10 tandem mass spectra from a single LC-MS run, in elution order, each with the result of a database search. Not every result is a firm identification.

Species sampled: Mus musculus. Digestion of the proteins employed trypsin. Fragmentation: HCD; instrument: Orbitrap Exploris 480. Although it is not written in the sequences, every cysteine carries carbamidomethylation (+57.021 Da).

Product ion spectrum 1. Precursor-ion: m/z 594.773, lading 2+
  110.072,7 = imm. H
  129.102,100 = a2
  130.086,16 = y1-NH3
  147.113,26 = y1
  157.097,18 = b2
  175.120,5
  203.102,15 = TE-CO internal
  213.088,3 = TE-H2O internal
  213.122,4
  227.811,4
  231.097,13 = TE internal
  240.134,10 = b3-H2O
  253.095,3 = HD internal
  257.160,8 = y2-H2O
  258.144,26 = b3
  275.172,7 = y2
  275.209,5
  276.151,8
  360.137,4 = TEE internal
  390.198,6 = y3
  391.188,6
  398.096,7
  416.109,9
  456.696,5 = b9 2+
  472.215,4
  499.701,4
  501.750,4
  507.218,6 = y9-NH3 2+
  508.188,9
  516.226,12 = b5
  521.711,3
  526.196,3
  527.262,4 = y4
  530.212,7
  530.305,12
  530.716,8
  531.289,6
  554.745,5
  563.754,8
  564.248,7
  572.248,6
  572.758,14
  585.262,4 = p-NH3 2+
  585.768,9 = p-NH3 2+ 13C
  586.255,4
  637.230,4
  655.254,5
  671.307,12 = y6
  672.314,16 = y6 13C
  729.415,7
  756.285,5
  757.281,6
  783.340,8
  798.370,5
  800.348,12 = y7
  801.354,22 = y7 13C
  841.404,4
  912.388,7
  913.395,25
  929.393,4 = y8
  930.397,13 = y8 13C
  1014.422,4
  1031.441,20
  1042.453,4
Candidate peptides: {"GVTEEGSHDQK at M+2": 0.99}

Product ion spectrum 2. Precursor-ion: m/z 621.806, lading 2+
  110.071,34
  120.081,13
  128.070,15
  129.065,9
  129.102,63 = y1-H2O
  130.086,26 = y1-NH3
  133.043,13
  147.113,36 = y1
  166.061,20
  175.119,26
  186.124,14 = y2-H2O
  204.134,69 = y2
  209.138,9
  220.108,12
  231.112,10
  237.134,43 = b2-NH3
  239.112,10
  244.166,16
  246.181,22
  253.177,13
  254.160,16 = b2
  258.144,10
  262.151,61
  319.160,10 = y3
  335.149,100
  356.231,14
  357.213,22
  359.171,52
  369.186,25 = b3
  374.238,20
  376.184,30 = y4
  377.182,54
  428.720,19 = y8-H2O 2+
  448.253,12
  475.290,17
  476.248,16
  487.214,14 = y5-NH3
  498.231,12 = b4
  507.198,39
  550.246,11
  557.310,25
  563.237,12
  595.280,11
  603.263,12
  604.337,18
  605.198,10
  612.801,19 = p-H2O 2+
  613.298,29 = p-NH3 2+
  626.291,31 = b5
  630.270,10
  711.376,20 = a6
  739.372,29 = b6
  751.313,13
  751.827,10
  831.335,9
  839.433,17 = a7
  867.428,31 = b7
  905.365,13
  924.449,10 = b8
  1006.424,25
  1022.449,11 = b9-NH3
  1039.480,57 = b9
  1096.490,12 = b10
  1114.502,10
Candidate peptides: {"RPDQ[+0.9840]QLQGDGK": 0.95, "RPDQQ[+0.9840]LQGDGK": 0.05}
Too few site-determining ions to place the modification firmly.

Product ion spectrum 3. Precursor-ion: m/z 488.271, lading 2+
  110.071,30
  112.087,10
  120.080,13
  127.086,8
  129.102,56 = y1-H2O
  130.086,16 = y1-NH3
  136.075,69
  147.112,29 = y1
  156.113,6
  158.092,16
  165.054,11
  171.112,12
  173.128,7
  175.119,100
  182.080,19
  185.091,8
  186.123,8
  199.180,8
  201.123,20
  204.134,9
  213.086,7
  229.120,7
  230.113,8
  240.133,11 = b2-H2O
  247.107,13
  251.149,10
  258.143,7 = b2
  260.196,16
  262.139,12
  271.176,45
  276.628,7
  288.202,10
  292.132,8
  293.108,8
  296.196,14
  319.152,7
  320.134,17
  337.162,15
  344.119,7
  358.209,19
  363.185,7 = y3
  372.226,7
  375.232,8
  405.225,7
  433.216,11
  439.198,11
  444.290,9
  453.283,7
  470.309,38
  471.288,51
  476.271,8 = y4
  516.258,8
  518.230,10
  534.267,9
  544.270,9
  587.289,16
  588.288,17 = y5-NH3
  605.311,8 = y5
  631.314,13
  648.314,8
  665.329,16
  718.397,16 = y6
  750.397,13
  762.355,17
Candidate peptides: {"EKLELSEK": 0.65, "SLGIELTDK": 0.15}
The fragments do not clearly separate these candidates.

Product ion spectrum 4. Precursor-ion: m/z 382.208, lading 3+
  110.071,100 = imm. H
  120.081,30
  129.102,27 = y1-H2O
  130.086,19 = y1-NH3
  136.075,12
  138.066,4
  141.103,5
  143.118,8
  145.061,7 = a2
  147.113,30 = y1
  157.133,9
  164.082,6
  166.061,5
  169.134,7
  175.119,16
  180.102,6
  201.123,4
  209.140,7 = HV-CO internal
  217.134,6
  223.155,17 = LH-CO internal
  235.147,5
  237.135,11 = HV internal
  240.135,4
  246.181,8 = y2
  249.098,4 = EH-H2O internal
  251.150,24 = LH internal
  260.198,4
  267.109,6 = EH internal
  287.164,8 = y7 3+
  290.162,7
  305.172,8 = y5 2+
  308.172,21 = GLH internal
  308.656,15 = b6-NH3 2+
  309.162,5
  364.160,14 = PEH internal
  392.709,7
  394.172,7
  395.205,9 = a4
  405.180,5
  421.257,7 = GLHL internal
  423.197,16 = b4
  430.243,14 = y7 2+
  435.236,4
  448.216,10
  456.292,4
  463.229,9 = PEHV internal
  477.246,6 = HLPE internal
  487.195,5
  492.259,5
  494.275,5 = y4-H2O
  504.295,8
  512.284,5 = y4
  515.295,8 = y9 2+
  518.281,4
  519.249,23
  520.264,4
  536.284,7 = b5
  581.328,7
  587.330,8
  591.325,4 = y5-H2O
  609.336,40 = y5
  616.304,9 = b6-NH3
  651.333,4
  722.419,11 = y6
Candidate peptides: {"N[+0.9840]GLHLPEHVK": 0.99}

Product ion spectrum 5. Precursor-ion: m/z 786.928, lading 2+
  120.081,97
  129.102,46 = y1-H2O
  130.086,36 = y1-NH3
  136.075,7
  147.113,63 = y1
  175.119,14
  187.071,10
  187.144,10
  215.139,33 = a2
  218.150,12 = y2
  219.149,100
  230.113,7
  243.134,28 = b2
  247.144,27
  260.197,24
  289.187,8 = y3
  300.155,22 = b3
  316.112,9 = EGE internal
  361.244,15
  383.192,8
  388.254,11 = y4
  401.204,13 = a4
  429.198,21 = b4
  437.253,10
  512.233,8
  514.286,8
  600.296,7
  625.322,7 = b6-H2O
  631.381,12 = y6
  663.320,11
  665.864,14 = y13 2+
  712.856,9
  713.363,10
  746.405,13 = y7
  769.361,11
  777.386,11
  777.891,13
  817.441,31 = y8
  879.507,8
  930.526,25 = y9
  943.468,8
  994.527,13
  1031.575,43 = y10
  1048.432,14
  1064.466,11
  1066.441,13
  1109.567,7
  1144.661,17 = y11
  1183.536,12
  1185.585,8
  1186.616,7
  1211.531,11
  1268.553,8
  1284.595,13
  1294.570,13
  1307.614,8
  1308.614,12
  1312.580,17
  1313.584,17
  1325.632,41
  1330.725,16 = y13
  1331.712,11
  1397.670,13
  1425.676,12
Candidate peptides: {"LEGELTLADKDVAAK": 0.75}

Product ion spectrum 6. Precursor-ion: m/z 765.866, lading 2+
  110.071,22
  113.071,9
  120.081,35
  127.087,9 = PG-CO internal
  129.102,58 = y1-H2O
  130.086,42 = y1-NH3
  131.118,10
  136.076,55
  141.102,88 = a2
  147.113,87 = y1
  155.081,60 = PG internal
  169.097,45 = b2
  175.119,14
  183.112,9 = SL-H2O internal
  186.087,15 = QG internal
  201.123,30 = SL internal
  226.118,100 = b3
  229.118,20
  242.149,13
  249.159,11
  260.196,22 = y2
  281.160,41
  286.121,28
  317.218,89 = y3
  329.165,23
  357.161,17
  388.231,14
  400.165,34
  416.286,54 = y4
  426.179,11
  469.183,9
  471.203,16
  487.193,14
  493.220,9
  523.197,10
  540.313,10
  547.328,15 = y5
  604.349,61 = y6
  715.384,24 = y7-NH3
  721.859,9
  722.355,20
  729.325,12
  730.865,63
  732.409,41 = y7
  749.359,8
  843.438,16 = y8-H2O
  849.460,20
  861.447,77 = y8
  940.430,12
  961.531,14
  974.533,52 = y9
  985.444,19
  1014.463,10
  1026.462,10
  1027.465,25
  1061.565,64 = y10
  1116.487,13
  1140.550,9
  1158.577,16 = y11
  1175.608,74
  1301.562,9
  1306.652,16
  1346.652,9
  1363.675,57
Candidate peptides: {"APGM[+15.9949]N[-17.0265]SLEQGMVGLK": 0.70}

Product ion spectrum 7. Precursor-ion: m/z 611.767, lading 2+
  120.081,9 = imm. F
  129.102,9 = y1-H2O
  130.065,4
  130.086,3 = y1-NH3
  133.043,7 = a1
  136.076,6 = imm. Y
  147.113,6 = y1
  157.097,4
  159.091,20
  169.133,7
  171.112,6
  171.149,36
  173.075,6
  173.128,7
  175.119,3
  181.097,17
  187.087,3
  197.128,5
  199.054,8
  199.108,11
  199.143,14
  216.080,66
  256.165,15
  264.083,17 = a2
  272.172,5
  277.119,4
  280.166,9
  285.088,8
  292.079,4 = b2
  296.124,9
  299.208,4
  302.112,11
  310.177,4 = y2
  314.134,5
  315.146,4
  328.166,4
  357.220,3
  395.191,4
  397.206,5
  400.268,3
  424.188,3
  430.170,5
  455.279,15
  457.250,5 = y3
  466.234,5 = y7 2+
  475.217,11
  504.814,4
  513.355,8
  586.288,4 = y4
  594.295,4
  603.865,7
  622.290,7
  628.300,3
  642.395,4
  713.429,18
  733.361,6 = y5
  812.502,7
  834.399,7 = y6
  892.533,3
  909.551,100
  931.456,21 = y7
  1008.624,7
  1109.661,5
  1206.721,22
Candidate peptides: {"CMPTFQ[+0.9840]FYK": 0.98}

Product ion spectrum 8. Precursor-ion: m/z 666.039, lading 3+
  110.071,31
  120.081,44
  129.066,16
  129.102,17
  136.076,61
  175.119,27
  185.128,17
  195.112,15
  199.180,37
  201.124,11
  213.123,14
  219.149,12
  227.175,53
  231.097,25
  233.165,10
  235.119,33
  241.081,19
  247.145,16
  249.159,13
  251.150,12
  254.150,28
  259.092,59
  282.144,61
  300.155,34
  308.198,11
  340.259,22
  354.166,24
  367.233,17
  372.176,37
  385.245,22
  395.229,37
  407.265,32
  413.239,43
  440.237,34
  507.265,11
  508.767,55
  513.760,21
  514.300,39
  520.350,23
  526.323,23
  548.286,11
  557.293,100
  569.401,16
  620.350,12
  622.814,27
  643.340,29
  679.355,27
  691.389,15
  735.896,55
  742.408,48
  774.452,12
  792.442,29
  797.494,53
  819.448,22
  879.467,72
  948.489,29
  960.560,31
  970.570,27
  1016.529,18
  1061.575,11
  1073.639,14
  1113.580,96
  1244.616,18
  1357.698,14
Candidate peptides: unidentified

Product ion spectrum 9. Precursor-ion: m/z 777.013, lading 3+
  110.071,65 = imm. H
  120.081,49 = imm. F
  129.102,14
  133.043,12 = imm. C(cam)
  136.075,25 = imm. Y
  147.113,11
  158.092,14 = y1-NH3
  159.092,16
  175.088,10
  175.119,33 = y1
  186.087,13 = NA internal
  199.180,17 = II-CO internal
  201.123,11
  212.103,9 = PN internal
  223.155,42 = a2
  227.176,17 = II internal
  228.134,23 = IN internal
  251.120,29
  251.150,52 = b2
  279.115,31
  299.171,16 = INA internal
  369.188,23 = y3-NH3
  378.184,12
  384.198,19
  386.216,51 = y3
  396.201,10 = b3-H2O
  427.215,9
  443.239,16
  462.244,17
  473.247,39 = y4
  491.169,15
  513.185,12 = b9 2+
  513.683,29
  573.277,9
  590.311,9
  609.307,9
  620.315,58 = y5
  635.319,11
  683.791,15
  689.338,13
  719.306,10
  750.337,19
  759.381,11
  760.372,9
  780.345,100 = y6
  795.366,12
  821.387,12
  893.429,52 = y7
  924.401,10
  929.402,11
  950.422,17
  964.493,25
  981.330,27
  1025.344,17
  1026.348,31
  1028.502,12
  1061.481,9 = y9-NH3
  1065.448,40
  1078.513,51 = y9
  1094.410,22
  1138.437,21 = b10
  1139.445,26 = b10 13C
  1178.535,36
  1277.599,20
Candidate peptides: {"HLYTLDGGDIINALCFSPNR and an iron(III) ion in place of three protons (+52.911 Da), position not fixed by the fragments": 0.90}

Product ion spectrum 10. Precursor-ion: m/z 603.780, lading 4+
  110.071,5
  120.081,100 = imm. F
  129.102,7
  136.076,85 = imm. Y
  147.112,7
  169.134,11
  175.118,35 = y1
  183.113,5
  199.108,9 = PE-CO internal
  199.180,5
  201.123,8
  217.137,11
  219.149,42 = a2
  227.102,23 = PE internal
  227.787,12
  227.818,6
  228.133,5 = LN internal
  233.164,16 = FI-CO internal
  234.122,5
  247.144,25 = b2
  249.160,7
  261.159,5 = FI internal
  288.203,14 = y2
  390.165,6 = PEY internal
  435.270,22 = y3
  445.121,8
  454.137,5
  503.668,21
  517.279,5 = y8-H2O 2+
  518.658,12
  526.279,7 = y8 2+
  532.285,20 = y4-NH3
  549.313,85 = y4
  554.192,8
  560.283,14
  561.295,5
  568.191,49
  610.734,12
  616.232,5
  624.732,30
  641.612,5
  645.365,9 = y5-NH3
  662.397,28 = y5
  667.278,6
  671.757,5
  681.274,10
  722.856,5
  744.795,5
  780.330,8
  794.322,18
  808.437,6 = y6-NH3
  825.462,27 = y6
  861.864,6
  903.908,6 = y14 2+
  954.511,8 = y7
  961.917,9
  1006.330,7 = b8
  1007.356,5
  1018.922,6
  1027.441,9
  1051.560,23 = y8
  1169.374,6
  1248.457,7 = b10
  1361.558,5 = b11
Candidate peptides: {"VFIMDSCDELIPEYLNFIR with a potassium ion in place of a proton (+37.956 Da); the site is not settled": 0.90}